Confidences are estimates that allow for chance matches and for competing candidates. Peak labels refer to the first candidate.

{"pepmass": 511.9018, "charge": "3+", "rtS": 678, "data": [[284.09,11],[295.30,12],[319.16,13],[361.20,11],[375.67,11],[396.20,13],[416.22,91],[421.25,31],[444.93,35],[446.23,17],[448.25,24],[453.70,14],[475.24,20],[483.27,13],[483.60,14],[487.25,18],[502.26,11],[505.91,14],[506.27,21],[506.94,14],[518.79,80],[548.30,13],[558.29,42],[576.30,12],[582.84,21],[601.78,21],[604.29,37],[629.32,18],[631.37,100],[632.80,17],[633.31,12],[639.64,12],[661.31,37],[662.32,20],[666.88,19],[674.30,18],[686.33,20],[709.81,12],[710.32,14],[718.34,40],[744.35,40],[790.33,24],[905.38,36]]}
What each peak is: 319.16 -> y3+ +GDK; 416.22 -> y4+ +P; 487.25 -> y5+ +A; 558.29 -> y6+ +A; 629.32 -> y7+ +A; 744.35 -> y8+ +D; 361.20 -> b3+ +RGF; 475.24 -> b5+ +GG; 604.29 -> b6+ +E; 661.31 -> b7+ +G; 905.38 -> b9+ +ED; 505.91 -> prec-H2O+++
Leading candidate: RGFGGEGEDAAAPGDK, 99%
Modifications: none
Bonds covered: 10 of 15
Organism: Myxococcus xanthus
Measured neutral mass: 1532.684 Da
Stretches of unproven order: R1-F3, G14-K16

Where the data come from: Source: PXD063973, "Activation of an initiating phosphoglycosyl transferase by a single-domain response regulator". Sample organism: Myxococcus xanthus DK 1622. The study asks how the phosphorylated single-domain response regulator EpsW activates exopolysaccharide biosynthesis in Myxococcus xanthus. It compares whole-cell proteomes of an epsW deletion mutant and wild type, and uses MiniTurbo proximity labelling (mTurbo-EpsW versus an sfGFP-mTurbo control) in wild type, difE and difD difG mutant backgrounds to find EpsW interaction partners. Digestion of the proteins employed trypsin. Fragmentation by HCD; spectra measured on Orbitrap Exploris 480.